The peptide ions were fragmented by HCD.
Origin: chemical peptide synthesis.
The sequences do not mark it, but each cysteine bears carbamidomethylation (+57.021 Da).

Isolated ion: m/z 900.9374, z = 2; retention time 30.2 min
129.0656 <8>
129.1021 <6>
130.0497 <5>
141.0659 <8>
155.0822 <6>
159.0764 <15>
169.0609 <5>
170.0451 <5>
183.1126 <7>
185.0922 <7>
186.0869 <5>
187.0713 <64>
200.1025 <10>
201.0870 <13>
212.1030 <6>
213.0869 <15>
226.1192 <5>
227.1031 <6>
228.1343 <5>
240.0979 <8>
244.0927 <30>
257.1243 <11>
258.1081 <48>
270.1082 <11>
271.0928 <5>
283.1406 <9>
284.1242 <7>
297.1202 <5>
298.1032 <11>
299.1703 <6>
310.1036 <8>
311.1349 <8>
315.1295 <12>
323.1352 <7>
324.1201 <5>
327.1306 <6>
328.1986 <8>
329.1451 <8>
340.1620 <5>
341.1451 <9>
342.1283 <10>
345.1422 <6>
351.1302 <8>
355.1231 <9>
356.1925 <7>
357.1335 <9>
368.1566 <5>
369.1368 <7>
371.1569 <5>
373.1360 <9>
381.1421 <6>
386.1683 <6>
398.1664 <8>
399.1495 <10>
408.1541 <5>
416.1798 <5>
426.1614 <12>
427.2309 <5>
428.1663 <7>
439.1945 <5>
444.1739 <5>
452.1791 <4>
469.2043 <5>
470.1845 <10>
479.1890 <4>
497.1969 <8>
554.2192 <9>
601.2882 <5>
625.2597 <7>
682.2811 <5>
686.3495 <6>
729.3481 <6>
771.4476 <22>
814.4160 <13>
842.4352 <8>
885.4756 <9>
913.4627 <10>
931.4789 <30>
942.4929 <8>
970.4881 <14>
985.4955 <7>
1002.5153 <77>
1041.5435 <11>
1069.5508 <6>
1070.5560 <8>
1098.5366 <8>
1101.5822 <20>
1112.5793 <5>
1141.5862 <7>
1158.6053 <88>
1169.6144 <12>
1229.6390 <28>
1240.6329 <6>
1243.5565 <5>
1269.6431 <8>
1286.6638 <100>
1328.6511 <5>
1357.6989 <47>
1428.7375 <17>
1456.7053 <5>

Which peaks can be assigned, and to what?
{"129.0656": "int. AG", "159.0764": "a(2)", "169.0609": "b(2)-H2O", "186.0869": "int. GAG", "187.0713": "b(2)", "200.1025": "int. AAG", "201.0870": "int. EA", "228.1343": "int. QV", "240.0979": "int. GEA-H2O", "244.0927": "b(3)", "257.1243": "int. QQ", "258.1081": "int. GEA", "299.1703": "y(3)-H2O", "329.1451": "int. GEAA", "345.1422": "a(4)", "355.1231": "b(4)-H2O", "356.1925": "int. QQV", "373.1360": "b(4)", "416.1798": "a(5)", "426.1614": "b(5)-H2O", "427.2309": "y(4)-H2O", "444.1739": "b(5)", "497.1969": "b(6)-H2O", "554.2192": "b(7)-H2O", "625.2597": "b(8)-H2O", "682.2811": "b(9)-H2O", "771.4476": "y(7)", "931.4789": "y(8)", "985.4955": "y(9)-NH3", "1002.5153": "y(9)", "1101.5822": "y(10)", "1141.5862": "y(11)-NH3", "1158.6053": "y(11)", "1229.6390": "y(12)", "1243.5565": "b(14)", "1269.6431": "y(13)-NH3", "1286.6638": "y(13)", "1357.6989": "y(14)", "1428.7375": "y(15)"}

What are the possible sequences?
#1 GEGEAAGAGVACGRLQQVA | very strong

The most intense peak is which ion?
The peak at m/z 1286.6638 belongs to y(13), i.e. the last 13 residues (GAGVACGRLQQVA), charge 1+.